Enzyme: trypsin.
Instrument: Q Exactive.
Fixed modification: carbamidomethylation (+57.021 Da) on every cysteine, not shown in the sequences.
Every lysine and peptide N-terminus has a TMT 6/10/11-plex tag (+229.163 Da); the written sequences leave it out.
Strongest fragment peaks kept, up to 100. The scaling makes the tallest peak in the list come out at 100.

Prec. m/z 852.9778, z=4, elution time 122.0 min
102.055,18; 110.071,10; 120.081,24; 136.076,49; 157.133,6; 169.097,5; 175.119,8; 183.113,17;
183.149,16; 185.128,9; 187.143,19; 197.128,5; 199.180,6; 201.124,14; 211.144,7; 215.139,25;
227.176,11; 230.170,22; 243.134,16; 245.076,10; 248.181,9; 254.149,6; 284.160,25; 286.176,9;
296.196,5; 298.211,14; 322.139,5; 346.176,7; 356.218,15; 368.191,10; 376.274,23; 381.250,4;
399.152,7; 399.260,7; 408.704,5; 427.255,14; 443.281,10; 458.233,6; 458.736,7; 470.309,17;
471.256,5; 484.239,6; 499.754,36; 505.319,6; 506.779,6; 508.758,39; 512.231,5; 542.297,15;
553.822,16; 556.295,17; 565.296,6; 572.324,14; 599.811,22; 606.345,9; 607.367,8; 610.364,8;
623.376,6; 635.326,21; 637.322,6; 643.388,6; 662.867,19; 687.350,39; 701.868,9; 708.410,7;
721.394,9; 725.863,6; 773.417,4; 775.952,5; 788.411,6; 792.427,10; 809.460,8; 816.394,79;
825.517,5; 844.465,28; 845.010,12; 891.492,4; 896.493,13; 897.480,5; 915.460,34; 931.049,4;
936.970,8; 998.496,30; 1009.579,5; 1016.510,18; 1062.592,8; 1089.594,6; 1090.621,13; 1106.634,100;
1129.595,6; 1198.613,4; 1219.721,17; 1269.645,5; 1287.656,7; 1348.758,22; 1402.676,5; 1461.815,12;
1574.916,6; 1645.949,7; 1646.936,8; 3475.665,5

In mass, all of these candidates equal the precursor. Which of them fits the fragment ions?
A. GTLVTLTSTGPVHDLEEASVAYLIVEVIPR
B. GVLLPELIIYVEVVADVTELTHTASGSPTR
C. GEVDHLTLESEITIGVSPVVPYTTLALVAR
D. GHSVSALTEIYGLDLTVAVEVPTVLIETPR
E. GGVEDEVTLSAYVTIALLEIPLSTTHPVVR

E (GGVEDEVTLSAYVTIALLEIPLSTTHPVVR).

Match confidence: 99%
Fragment ions:
y10: 1106.634
b6: 816.394
Imm-Y: 136.076
b5: 687.350
b7: 915.460
b8-H2O: 998.496
int(TL): 215.139
y12: 1348.758
tag ion: 230.170
int(TL-CO): 187.143
Imm-E: 102.055
b8: 1016.510
y11: 1219.721
y4: 470.309
int(VT-H2O): 183.113
int(IP-CO): 183.149
y10²⁺: 553.822
int(LE): 243.134
int(LLE): 356.218
int(ALLE): 427.255
int(IAL): 298.211
int(VT): 201.124
b4: 572.324
y8: 896.493
int(LL): 227.176
int(ED): 245.076
b3: 443.281
y7-NH3: 792.427
Imm-H: 110.071
int(IA): 185.128
int(TIA): 286.176
y1: 175.119
y7: 809.460
y5: 607.367
y11²⁺: 610.364
y6: 708.410
int(IP): 211.144
int(TIAL): 399.260
b11: 1287.656
y15: 1645.949
y14: 1574.916
y10-NH3: 1089.594
int(LL-CO): 199.180
b9: 1129.595
int(IA-CO): 157.133
int(PV): 197.128
b11-H2O: 1269.645
int(SAY): 322.139
y9: 1009.579
int(PVV): 296.196
b10-H2O: 1198.613